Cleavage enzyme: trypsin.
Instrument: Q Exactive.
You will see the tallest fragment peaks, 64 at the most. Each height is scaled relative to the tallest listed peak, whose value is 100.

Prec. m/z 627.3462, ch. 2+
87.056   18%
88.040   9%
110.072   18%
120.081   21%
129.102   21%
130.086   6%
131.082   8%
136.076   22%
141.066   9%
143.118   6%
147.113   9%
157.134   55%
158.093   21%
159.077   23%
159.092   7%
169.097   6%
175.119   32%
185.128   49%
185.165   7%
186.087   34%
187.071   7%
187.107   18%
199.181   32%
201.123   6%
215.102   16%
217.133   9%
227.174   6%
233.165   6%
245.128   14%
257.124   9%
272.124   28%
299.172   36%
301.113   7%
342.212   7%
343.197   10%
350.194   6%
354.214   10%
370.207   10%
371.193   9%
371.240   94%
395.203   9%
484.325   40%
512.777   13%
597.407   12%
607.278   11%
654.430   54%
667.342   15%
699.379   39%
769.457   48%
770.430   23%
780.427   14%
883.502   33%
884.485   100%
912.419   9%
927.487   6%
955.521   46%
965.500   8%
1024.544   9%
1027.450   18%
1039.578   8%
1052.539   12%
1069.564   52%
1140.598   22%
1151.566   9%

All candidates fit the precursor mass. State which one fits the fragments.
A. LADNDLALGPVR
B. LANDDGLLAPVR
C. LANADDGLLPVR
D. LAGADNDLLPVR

The answer is C. How many b and y ions match? 5 for A, 7 for B, 13 for C and 7 for D.

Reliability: firm, 99%
Matched peaks: 884.49 = y8; 371.24 = y3; 157.13 = a2; 654.43 = y6; 1069.56 = y10; 185.13 = b2; 769.46 = y7; 955.52 = y9; 484.33 = y4; 299.17 = b3; 186.09 = internal-AN; 175.12 = y1; 199.18 = internal-LL-CO; 159.08 = internal-AD-CO; 1140.60 = y11; 158.09 = y1-NH3; 87.06 = imm(N); 597.41 = y5; 1052.54 = y10-NH3; 354.21 = y3-NH3; 370.21 = b4; 88.04 = imm(D); 257.12 = internal-ANA; 342.21 = a4; 301.11 = internal-NAD; 187.07 = internal-AD; 227.17 = internal-LL